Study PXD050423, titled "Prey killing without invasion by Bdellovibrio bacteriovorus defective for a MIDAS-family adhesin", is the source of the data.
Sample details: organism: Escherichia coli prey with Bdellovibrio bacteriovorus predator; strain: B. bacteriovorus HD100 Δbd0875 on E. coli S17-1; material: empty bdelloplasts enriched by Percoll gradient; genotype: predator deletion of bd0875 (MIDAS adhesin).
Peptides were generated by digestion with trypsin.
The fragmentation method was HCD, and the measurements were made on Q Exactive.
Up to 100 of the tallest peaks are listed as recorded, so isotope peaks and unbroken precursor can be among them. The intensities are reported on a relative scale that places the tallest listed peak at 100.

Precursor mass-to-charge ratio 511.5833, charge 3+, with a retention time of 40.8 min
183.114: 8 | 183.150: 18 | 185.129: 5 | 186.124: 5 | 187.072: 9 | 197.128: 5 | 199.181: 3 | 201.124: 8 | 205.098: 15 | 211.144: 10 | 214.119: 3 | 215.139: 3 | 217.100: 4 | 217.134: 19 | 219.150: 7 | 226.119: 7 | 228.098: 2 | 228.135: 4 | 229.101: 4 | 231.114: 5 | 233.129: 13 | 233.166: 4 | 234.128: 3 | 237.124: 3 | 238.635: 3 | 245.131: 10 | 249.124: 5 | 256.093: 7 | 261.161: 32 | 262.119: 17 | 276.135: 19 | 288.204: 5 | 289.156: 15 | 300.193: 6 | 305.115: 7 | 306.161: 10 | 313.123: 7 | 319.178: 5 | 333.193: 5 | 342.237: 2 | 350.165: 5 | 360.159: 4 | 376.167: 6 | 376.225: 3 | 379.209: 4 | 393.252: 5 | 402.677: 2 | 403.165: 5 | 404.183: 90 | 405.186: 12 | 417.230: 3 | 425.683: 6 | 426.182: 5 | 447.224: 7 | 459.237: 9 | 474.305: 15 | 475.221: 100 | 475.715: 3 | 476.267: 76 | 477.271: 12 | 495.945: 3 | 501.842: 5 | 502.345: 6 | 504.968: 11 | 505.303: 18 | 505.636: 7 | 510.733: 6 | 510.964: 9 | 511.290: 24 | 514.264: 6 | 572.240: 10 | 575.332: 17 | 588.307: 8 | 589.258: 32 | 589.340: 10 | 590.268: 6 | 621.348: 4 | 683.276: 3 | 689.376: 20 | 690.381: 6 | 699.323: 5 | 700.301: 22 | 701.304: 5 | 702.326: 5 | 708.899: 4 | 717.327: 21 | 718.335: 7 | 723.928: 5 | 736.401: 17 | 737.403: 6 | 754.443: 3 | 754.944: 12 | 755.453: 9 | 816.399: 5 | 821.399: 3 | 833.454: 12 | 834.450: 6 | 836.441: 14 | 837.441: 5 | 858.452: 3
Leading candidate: (+26)-VYDALEVQNGNER, probability 0.90
Mods: an acetaldehyde adduct on the N-terminus | Theoretical neutral mass: 1531.7267 Da | Matched intensity: 35%
Ion assignments:
- y5, 589.258
- y6, 717.327
- b2, 289.156
- b3, 404.183
- b4, 475.221
- b5, 588.307
- b7, 816.399
- y5-NH3, 572.240
- y6-NH3, 700.301
- y6-H2O++, 350.165
- b6-H2O, 699.323
- a2, 261.161
- a4, 447.224
- b3 isotope, 405.186
- y6-NH3 isotope, 701.304
- y6 isotope, 718.335